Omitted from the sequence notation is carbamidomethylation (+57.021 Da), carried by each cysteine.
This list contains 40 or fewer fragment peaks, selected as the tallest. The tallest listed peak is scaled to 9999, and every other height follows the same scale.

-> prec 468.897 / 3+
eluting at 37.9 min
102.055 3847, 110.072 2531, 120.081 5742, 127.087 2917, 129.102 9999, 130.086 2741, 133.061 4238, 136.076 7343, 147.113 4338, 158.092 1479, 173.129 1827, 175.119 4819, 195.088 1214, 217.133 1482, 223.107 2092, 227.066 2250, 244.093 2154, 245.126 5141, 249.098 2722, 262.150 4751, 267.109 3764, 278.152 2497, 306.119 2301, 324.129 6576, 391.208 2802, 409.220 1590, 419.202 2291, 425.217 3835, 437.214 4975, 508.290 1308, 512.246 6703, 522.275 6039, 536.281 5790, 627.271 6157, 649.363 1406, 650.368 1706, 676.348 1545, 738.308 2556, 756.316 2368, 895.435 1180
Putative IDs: {"EHGIVLEDSYSR": 0.99}
Share of listed intensity explained: 61%; Bonds covered: 10 of 11; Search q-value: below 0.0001
Ion assignments: 102.055: a1, 110.072: imm. H, 136.076: imm. Y, 158.092: y1-NH3, 175.119: y1, 195.088: internal HG, 245.126: y2-NH3, 249.098: b2-H2O, 262.150: y2, 267.109: b2, 306.119: b3-H2O, 324.129: b3, 409.220: a4, 419.202: b4-H2O, 425.217: y3, 437.214: b4, 508.290: a5, 512.246: y4, 536.281: b5, 627.271: y5, 649.363: b6, 738.308: y6-H2O, 756.316: y6

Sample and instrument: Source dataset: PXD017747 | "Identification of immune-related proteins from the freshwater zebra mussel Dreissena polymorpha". Derived from Dreissena polymorpha. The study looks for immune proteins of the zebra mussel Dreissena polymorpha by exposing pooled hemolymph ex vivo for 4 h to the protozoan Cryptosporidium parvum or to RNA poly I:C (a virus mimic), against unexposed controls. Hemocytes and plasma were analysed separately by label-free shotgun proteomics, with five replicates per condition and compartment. Protease for the digest: trypsin. Instrument for these spectra: Q Exactive HF.